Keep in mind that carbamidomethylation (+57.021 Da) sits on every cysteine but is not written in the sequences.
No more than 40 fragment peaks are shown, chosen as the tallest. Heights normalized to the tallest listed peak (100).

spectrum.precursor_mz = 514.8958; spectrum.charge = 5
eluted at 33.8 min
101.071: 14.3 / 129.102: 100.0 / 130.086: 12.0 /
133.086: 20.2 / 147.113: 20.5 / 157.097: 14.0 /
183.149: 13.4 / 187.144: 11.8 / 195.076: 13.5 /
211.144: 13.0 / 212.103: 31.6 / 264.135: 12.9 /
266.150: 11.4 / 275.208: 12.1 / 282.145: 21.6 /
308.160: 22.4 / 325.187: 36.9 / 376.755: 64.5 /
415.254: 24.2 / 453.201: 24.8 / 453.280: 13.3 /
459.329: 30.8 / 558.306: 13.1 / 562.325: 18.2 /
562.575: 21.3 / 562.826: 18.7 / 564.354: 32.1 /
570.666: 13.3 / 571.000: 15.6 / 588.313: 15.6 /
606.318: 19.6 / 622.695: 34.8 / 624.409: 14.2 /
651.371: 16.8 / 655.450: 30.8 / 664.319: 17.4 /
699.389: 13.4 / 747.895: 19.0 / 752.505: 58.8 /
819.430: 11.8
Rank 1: NPLPPSVGVVDKKEETQPPVALKK (strong)
Mods: none
Calculated mass: 2569.4479 Da
Bonds covered: 9 of 23
Organism: Homo sapiens
Neutral mass: 2569.443 Da
Order not shown by the fragments: N1-P2, P4-V7, G8-V9, V10-Q17, P19-V20, A21-L22
Fragment matches:
| m/z | ion |
|---|---|
| 101.071 | Imm-Q |
| 129.102 | y1-H2O |
| 130.086 | y1-NH3 |
| 147.113 | y1 |
| 157.097 | int(VG) |
| 183.149 | int(PL-CO) |
| 195.076 | b2-NH3 |
| 211.144 | int(PL) |
| 212.103 | b2 |
| 264.135 | int(PPS-H2O) |
| 275.208 | y2 |
| 282.145 | int(PPS) |
| 308.160 | b3-NH3 |
| 325.187 | b3 |
| 376.755 | y7²⁺ |
| 459.329 | y4 |
| 570.666 | y15³⁺ |
| 571.000 | y15³⁺ iso1 |
| 588.313 | b6-H2O |
| 622.695 | y17³⁺ |
| 655.450 | y6 |
| 752.505 | y7 |

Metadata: The biological source of the sample is Homo sapiens. Recorded for this sample: strain: HEK293T; medium: DMEM with 10% fetal calf serum and 2 mM glutamine; method: Q Exactive, HCD, label-free. Peptides were produced with trypsin as the protease. The peptide ions were fragmented by HCD.